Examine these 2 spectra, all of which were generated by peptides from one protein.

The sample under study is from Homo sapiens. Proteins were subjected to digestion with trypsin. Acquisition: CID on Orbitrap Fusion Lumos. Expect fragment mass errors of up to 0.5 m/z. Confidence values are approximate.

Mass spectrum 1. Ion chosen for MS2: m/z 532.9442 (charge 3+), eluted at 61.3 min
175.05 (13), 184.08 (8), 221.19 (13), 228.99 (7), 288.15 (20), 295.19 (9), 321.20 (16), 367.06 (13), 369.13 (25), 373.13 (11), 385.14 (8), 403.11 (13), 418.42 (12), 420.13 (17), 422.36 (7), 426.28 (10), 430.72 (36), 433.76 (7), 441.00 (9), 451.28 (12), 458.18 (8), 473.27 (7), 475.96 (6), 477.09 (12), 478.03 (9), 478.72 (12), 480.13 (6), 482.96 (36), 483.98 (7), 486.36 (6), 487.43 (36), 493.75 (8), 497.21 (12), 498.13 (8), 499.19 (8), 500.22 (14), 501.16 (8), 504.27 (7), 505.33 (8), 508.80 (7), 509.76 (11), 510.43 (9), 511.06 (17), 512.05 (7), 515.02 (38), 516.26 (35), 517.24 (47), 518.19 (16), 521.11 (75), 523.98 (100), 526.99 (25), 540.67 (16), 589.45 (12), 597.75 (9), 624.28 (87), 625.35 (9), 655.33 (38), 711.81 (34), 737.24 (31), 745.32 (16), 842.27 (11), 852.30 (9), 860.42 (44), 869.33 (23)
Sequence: [+304.2071]-DGFIDK[+100.0160]NDLR
Reliability: 90%
Competing matches: none found
Fragment ions:
175.05 13 y1
184.08 8 n/a
221.19 13 n/a
228.99 7 n/a
288.15 20 y2
295.19 9 n/a
321.20 16 n/a
367.06 13 n/a
369.13 25 n/a
373.13 11 y5^2
385.14 8 y3-18
403.11 13 y3
418.42 12 n/a
420.13 17 b1
422.36 7 n/a
426.28 10 n/a
430.72 36 y6^2
433.76 7 n/a
441.00 9 n/a
451.28 12 n/a
458.18 8 n/a
473.27 7 n/a
475.96 6 n/a
477.09 12 b2
478.03 9 n/a
478.72 12 n/a
480.13 6 n/a
482.96 36 n/a
483.98 7 n/a
486.36 6 n/a
487.43 36 y7^2
493.75 8 n/a
497.21 12 n/a
498.13 8 n/a
499.19 8 y4-18
500.22 14 y4-17
501.16 8 n/a
504.27 7 n/a
505.33 8 n/a
508.80 7 n/a
509.76 11 n/a
510.43 9 n/a
511.06 17 n/a
512.05 7 n/a
515.02 38 n/a
516.26 35 n/a
517.24 47 y4
518.19 16 y4 iso1
521.11 75 n/a
523.98 100 n/a
526.99 25 parent-18^3
540.67 16 b6^2
589.45 12 y9^2
597.75 9 b7^2
624.28 87 b3
625.35 9 b3 iso1
655.33 38 b8^2
711.81 34 b9^2
737.24 31 b4
745.32 16 y5
842.27 11 n/a
852.30 9 b5
860.42 44 y6
869.33 23 n/a

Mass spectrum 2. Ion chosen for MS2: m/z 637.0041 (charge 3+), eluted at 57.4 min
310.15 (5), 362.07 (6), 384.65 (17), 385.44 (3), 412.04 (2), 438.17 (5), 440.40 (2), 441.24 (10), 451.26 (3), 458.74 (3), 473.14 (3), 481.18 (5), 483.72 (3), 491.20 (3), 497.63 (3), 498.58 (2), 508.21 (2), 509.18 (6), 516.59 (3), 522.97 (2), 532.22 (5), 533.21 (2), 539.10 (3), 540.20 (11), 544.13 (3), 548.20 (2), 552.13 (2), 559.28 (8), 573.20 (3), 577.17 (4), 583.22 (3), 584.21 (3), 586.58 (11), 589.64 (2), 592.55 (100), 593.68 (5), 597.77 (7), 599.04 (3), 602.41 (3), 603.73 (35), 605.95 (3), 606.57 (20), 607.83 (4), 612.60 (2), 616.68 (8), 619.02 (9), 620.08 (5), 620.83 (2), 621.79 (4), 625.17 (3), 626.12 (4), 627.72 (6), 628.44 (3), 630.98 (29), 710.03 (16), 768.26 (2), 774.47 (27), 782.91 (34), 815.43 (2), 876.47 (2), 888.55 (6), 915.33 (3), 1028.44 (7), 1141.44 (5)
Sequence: [+304.2071]-NLVHIITHGEEK[+100.0160]D
Reliability: 90%
Competing matches: none found
Fragment ions:
310.15 5 n/a
362.07 6 y2
384.65 17 b4^2
385.44 3 n/a
412.04 2 n/a
438.17 5 n/a
440.40 2 n/a
441.24 10 b5^2
451.26 3 n/a
458.74 3 n/a
473.14 3 y3-18
481.18 5 n/a
483.72 3 n/a
491.20 3 y3
497.63 3 n/a
498.58 2 n/a
508.21 2 n/a
509.18 6 n/a
516.59 3 n/a
522.97 2 n/a
532.22 5 b2
533.21 2 n/a
539.10 3 n/a
540.20 11 n/a
544.13 3 n/a
548.20 2 b7^2
552.13 2 n/a
559.28 8 n/a
573.20 3 n/a
577.17 4 n/a
583.22 3 n/a
584.21 3 n/a
586.58 11 n/a
589.64 2 n/a
592.55 100 b12^3
593.68 5 n/a
597.77 7 n/a
599.04 3 n/a
602.41 3 n/a
603.73 35 n/a
605.95 3 n/a
606.57 20 n/a
607.83 4 n/a
612.60 2 n/a
616.68 8 b8^2
619.02 9 n/a
620.08 5 n/a
620.83 2 n/a
621.79 4 n/a
625.17 3 n/a
626.12 4 n/a
627.72 6 n/a
628.44 3 n/a
630.98 29 n/a
710.03 16 b10^2
768.26 2 n/a
774.47 27 b11^2
782.91 34 n/a
815.43 2 n/a
876.47 2 n/a
888.55 6 b12^2
915.33 3 y7
1028.44 7 y8
1141.44 5 y9

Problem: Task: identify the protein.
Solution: Myosin regulatory light chain 2, ventricular/cardiac muscle isoform (MYL2, P10916).

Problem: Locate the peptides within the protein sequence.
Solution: DGFIDKNDLR (41-50), NLVHIITHGEEKD (154-166).

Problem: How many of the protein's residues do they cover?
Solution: Residues covered: 23; residues in the protein: 166; coverage: 14%.